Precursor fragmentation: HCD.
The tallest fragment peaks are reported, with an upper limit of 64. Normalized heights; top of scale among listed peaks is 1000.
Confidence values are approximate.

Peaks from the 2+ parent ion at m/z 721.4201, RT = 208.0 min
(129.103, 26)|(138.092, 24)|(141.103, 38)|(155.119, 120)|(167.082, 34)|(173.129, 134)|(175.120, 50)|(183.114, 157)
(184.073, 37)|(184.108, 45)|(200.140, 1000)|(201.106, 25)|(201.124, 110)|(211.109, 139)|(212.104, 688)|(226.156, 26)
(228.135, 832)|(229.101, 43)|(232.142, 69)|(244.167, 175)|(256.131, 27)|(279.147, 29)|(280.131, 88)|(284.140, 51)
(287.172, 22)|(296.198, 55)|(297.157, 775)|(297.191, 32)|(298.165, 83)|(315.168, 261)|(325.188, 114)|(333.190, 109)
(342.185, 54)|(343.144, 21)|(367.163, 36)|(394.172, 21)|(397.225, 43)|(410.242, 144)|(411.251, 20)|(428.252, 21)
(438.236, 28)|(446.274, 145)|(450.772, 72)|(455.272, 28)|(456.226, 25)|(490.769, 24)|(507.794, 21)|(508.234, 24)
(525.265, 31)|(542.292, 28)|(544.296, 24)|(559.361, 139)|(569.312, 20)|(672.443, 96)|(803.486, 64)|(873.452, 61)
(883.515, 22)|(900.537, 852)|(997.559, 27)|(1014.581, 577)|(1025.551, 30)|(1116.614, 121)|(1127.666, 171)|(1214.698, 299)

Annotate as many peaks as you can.
173.129: int(LS-CO); 175.120: y1; 183.114: int(LS-H2O); 184.108: int(NP-CO); 200.140: a2; 201.106: int(PM-CO); 201.124: int(LS); 211.109: b2-NH3; 212.104: int(NP); 228.135: b2; 229.101: int(PM); 232.142: y2; 287.172: a3; 297.157: b3-H2O; 315.168: b3; 325.188: int(INP); 333.190: y3; 342.185: int(PML); 343.144: int(NPM); 410.242: b4-H2O; 428.252: b4; 446.274: y4; 450.772: y8²⁺; 455.272: int(PMLL); 456.226: int(INPM); 507.794: y9²⁺; 525.265: b5-NH3; 542.292: b5; 559.361: y5; 672.443: y6; 803.486: y7; 883.515: y8-NH3; 900.537: y8; 997.559: y9-NH3; 1014.581: y9; 1127.666: y10; 1214.698: y11

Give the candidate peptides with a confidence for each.
1. NLSINPMLLLTGR: 99%

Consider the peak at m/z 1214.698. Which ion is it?
The peak at m/z 1214.698 is the ion y11, which here means the last 11 residues (SINPMLLLTGR), charge 1+.

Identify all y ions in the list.
y1, y2, y3, y4, y5, y6, y7, y8, y9, y10 and y11.

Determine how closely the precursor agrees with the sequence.
Against the calculated m/z of 721.4134, the error is +9.3 ppm.